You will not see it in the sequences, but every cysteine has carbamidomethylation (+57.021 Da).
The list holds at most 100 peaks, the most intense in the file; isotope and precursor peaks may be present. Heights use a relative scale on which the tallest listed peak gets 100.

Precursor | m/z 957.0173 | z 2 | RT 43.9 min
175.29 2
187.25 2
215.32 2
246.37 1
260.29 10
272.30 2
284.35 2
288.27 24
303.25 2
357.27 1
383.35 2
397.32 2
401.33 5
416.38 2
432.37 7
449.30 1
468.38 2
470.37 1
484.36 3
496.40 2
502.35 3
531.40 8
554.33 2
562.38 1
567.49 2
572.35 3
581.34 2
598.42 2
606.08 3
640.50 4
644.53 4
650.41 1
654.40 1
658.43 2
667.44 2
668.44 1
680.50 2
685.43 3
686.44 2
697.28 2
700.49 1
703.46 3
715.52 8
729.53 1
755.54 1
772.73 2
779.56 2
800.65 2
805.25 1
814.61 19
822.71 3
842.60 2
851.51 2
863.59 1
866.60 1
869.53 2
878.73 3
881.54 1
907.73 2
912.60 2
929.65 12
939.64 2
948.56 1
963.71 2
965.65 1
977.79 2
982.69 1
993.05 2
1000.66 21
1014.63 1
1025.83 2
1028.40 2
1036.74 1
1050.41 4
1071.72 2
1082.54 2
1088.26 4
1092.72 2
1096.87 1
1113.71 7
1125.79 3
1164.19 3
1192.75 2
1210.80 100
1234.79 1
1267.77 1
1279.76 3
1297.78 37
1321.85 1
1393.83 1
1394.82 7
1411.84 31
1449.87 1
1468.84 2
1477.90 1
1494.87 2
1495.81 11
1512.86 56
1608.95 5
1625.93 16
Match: TWITNSPIADVAIVWAR, 99%
Calculated monoisotopic mass: 1912.0207 Da | Mass error: -0.3 ppm | Matched intensity: 77% | Bond coverage: 13 of 16 | Neutral mass: 1912.020 Da | Order not shown by the fragments: T1-W2, W15-R17
Ions assigned:
- 432.37: y3 +WAR
- 531.40: y4 +V
- 644.53: y5 +I
- 715.52: y6 +A
- 814.61: y7 +V
- 929.65: y8 +D
- 1000.66: y9 +A
- 1113.71: y10 +I
- 1210.80: y11 +P
- 606.08: y11^2
- 1297.78: y12 +S
- 1411.84: y13 +N
- 1512.86: y14 +T
- 1625.93: y15 +I
- 288.27: b2 +TW
- 401.33: b3 +I
- 502.35: b4 +T
- 703.46: b6 +NS
- 912.60: y8-NH3
- 1192.75: y11-H2O
- 1279.76: y12-H2O
- 640.50: y12-H2O^2
- 1394.82: y13-NH3
- 1494.87: y14-H2O
- 1495.81: y14-NH3
- 1608.95: y15-NH3
- 484.36: b4-H2O
- 685.43: b6-H2O
- 260.29: a2

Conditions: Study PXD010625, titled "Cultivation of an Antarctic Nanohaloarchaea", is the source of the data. Sample conditions: run type: fraction series; organism: Candidatus Nanohaloarchaeum antarcticus with Halorubrum lacusprofundi (enrichment co-culture); material: cells (whole cell protein extract); extract: SDS-PAGE gel slice, in-gel trypsin digest; fraction: gel slice below 52 kDa. The digest was prepared with trypsin. The experiment used Orbitrap Fusion Lumos as its mass spectrometer. Low-resolution MS/MS; allow 0.5 m/z on fragment masses.